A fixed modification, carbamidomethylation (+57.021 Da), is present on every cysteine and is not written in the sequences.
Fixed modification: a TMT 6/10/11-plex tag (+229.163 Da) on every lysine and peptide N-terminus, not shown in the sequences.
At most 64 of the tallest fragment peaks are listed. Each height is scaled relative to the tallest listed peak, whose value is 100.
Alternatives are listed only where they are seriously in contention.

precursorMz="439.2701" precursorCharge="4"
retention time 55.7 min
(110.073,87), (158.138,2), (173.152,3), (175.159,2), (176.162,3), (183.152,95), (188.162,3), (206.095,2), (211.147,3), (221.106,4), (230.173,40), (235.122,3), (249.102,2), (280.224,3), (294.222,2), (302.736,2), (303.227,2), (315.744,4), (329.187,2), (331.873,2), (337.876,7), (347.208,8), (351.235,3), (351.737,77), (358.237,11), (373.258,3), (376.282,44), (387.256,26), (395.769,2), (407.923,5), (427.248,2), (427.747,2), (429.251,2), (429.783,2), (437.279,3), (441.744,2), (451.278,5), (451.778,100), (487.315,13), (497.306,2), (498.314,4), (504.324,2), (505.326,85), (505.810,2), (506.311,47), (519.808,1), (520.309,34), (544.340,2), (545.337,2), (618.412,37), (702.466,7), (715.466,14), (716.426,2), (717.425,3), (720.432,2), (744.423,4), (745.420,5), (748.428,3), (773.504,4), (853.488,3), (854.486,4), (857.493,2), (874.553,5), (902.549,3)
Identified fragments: 110.073 (imm(H)) | 183.152 (internal PI-28) | 211.147 (internal PI) | 230.173 (whole tag) | 235.122 (internal HP) | 294.222 (b1^2) | 347.208 (b5^3) | 351.737 (b2^2) | 358.237 (y4^2) | 376.282 (y1) | 387.256 (b3^2) | 451.778 (b4^2) | 487.315 (y2-18) | 505.326 (y2) | 520.309 (b5^2) | 618.412 (y3) | 702.466 (b2) | 715.466 (y4) | 773.504 (b3) | 874.553 (a4) | 902.549 (b4)
Possible sequences: {"KDAEHPIEK": "99%"}
Modified residues: only the fixed ones | Elemental formula: C70[13C]12H135N16[15N]3O22 | Precursor error: +9.7 ppm | Matched intensity: 81% | Measured neutral mass: 1753.051 Da

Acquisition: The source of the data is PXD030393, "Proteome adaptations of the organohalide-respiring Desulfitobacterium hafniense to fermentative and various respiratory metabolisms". In terms of species, the sample is from Desulfitobacterium hafniense DCB-2. Enzyme used for proteolysis: trypsin. Fragment spectra were generated by HCD and measured on Orbitrap Fusion Lumos.